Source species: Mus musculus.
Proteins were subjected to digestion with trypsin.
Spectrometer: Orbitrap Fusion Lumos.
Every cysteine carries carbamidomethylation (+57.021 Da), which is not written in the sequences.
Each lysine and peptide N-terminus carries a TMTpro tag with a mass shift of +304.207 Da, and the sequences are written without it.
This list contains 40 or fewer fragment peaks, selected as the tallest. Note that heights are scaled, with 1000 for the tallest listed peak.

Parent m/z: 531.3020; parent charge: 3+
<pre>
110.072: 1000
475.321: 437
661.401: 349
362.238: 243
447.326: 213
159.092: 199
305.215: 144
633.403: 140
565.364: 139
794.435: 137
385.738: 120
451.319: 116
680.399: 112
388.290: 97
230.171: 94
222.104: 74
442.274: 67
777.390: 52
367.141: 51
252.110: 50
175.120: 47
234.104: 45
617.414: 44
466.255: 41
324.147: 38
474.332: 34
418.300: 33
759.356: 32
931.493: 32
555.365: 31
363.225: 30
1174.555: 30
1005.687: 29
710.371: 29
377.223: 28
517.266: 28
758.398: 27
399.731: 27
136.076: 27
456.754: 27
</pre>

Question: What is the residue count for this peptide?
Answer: A total of 8 residues.

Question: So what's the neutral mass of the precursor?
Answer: 1590.884 Da, the result of (m/z minus 1.00728) times 3.

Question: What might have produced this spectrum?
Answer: GIWHNDNK
Confidence: 99%

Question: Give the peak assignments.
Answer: 110.072: Imm-H, 159.092: Imm-W, 252.110: internal HN, 305.215: intact tag, 324.147: internal WH, 362.238: b(1), 399.731: b(4)^2, 447.326: a(2), 451.319: y(1), 456.754: b(5)^2, 466.255: y(5)^2, 475.321: b(2), 565.364: y(2), 633.403: a(3), 661.401: b(3), 680.399: y(3), 794.435: y(4), 931.493: y(5)

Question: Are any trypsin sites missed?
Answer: There are none.